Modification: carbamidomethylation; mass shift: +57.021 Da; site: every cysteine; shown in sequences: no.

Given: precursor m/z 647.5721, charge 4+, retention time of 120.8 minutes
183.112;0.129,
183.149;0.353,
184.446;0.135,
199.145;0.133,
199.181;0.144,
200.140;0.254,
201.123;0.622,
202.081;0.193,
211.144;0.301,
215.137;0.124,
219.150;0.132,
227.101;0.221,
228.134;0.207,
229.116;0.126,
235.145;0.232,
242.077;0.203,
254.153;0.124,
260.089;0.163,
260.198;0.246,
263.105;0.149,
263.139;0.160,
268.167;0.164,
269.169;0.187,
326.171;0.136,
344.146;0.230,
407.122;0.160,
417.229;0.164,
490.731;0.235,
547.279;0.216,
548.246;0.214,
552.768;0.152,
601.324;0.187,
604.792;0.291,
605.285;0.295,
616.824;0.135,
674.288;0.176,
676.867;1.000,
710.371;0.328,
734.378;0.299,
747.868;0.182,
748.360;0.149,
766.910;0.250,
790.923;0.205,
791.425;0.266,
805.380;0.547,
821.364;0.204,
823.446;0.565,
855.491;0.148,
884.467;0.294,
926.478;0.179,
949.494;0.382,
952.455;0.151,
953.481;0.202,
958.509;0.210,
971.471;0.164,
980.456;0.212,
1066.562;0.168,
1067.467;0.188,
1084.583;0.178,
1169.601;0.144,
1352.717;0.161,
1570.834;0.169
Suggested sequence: N[Deamidated]SGM[Oxidation]PAVFWLDPYRPHEAELIK
Confidence: 75%
Not ruled out: another sequence or form 25%
Observed mass: 2586.259 Da
Ion assignments: {"y2": 260.198, "y11": 1352.717, "y11(2+)": 676.867, "y12(2+)": 734.378, "y13(2+)": 790.923, "b3": 260.089, "b4": 407.122, "b7": 674.288, "b8": 821.364, "b3-H2O": 242.077, "y13(2+) isotope": 791.425}

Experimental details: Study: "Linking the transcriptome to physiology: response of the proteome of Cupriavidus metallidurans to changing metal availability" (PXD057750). Species of origin: Cupriavidus metallidurans CH34. Sample conditions: medium: Tris-buffered mineral salt medium with sodium gluconate. Cleavage enzyme: trypsin. Which instrument and fragmentation? Orbitrap Exploris 480 and HCD.